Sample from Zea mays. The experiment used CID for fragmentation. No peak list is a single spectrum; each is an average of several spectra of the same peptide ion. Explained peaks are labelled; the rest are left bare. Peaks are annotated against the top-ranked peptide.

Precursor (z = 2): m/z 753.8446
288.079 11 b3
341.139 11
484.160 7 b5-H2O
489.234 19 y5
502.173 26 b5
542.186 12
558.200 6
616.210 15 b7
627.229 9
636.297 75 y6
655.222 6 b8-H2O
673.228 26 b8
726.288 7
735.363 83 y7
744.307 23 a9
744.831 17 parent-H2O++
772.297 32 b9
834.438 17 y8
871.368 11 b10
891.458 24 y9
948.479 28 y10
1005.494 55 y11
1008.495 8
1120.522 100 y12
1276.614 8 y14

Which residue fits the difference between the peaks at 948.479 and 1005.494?
Difference 57.015, in line with glycine (G) (residue mass 57.021).

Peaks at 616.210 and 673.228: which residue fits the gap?
The distance between the peaks is 57.018, which fits the residue mass of glycine (G), 57.021.

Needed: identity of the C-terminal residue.
Arginine, i.e. R.

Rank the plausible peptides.
DN[Deamidated]GVDGGGVVFDAGAR
Est. probability: 0.99
Lower-ranked matches: none close

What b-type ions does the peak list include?
b3, b5, b7, b8, b9 and b10.

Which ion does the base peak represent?
The ion y12 gives the peak at m/z 1120.522; it corresponds to the last 12 residues (DGGGVVFDAGAR), charge 1+.

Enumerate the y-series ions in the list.
y5, y6, y7, y8, y9, y10, y11, y12 and y14.

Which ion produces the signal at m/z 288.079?
m/z 288.079 is labelled b3, which refers to the first 3 residues (DNG), charge 1+.